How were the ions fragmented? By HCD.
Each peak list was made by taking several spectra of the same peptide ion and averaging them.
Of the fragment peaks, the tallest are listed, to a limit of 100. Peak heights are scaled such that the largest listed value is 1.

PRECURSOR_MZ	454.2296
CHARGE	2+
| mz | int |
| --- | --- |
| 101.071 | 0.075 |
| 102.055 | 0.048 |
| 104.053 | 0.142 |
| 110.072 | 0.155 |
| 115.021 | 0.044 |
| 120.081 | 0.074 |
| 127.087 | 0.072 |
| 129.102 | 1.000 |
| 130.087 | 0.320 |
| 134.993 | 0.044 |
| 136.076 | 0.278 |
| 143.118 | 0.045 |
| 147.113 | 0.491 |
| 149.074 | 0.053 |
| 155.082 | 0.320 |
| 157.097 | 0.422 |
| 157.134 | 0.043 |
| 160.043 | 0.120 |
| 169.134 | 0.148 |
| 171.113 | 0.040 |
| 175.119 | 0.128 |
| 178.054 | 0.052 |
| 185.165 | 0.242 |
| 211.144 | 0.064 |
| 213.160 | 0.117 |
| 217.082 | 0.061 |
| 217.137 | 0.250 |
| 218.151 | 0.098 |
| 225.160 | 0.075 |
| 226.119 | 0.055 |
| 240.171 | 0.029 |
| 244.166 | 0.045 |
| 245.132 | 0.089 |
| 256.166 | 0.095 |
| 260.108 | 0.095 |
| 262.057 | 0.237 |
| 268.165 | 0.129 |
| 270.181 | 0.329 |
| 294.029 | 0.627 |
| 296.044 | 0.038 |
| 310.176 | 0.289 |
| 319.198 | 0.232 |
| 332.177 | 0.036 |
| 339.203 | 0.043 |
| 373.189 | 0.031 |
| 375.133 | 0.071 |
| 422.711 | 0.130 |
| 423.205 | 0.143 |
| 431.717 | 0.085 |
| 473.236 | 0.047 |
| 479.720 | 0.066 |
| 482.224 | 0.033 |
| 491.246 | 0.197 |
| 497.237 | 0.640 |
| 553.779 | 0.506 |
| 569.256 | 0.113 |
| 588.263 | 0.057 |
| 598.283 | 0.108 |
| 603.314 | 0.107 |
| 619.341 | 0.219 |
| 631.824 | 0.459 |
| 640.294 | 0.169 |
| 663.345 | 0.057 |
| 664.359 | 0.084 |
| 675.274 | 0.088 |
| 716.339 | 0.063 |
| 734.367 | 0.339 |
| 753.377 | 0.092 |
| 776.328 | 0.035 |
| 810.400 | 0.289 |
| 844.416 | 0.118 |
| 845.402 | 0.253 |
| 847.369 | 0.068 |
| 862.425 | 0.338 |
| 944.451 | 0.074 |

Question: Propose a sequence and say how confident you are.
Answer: PGLASGDYK - 99%

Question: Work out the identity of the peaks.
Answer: 147.113 y1+, 310.176 y2+, 482.224 y4+, 569.256 y5+, 640.294 y6+, 753.377 y7+, 810.400 y8+, 155.082 b2+, 268.165 b3+, 339.203 b4+, 598.283 b7+, 129.102 y1-H2O+, 130.087 y1-NH3+, 127.087 a2+, 240.171 a3+, 136.076 Y immonium

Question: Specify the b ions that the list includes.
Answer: b2, b3, b4 and b7.

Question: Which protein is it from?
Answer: Outer membrane protein assembly factor BamC (bamC, P0A903), residues 296 to 304.